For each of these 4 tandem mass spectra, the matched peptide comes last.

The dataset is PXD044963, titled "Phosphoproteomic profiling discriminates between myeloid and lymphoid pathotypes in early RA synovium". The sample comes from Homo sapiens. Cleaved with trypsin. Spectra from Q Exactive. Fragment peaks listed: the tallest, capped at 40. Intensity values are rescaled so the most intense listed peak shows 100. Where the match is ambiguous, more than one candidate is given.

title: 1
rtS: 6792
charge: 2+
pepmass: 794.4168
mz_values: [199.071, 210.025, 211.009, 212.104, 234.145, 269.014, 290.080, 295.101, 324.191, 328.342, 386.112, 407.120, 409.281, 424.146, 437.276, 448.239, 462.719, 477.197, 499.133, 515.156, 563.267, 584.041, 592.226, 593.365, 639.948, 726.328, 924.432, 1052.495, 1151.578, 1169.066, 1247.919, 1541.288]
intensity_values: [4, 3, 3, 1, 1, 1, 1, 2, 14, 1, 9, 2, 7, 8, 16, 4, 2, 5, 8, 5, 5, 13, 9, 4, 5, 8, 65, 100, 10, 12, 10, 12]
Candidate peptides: {"(pyro)-QVLLVGAPTYDDVSK": "99%"}
Elemental formula: C72H114N16O24 | Calculated mass: 1586.8192 Da | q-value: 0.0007
Peak assignments:
- y2, 234.145
- y4, 448.239
- y5, 563.267
- y6, 726.328
- y8, 924.432
- y8^2+, 462.719
- y10, 1052.495
- b3, 324.191
- b4, 437.276
- b6, 593.365
- a4, 409.281
- int(PTYD), 477.197
- int(PTYDD), 592.226

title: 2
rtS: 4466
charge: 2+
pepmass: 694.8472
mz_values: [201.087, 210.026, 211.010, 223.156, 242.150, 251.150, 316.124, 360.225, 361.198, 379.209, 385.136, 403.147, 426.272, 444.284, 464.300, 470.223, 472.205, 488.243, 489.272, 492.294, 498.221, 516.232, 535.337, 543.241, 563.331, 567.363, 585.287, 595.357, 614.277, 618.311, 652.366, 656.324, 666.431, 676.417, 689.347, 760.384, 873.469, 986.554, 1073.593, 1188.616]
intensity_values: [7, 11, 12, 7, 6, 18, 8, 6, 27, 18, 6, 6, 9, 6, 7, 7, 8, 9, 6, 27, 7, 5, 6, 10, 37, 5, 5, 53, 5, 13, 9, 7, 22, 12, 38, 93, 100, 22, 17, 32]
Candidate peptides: {"AEDSLLAAEEAAAK": "99%"}
Elemental formula: C58H97N15O24 | Calculated mass: 1387.6831 Da | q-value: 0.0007
Peak assignments:
- y4, 360.225
- y5, 489.272
- y6, 618.311
- y7, 689.347
- y8, 760.384
- y9, 873.469
- y10, 986.554
- y11, 1073.593
- y12, 1188.616
- b2, 201.087
- b4, 403.147
- b5, 516.232
- b4-H2O, 385.136
- b5-H2O, 498.221

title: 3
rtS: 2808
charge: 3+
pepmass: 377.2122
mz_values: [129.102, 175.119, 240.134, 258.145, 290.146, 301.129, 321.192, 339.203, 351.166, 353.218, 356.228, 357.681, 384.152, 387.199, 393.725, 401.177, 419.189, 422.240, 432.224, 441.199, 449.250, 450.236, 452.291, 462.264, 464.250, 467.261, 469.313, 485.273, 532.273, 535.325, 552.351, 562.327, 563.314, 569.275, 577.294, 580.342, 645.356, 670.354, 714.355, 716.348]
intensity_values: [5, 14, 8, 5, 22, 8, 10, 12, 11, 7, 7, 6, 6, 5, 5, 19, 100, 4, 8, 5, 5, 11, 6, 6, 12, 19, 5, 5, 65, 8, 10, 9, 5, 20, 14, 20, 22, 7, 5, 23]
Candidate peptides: {"EKVQLIEDR": "99%"}
Elemental formula: C48H84N14O17 | Calculated mass: 1128.6139 Da | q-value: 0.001
Peak assignments:
- y1, 175.119
- y2, 290.146
- y3, 419.189
- y4, 532.273
- y5, 645.356
- b2, 258.145
- b4, 485.273
- b6^2+, 356.228
- y3-H2O, 401.177
- b2-H2O, 240.134
- b3-H2O, 339.203
- b4-H2O, 467.261
- b5-H2O, 580.342
- int(KVQL), 469.313

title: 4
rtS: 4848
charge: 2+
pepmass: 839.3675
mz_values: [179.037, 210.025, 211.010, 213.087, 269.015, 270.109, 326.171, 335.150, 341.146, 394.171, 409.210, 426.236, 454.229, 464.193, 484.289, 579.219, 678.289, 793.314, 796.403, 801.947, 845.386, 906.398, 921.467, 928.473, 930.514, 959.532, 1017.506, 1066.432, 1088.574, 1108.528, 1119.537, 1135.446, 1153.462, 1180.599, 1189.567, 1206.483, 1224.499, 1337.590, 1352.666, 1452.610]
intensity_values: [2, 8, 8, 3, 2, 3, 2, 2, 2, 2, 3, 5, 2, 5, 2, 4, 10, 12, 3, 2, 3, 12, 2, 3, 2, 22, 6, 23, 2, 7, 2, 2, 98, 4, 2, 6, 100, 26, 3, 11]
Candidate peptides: {"AGPDLASC(cam)LDVDEC(cam)R": "99%"}
Elemental formula: C66H108N20O27S2 | Calculated mass: 1676.7134 Da | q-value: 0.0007
Peak assignments:
- y2, 335.150
- y3, 464.193
- y4, 579.219
- y5, 678.289
- y6, 793.314
- y7, 906.398
- y8, 1066.432
- y9, 1153.462
- y10, 1224.499
- y11, 1337.590
- y12, 1452.610
- b4, 341.146
- b5, 454.229
- y9-H2O, 1135.446
- y10-H2O, 1206.483
- a5, 426.236
- int(PD), 213.087
- int(GPD), 270.109
- int(PDL), 326.171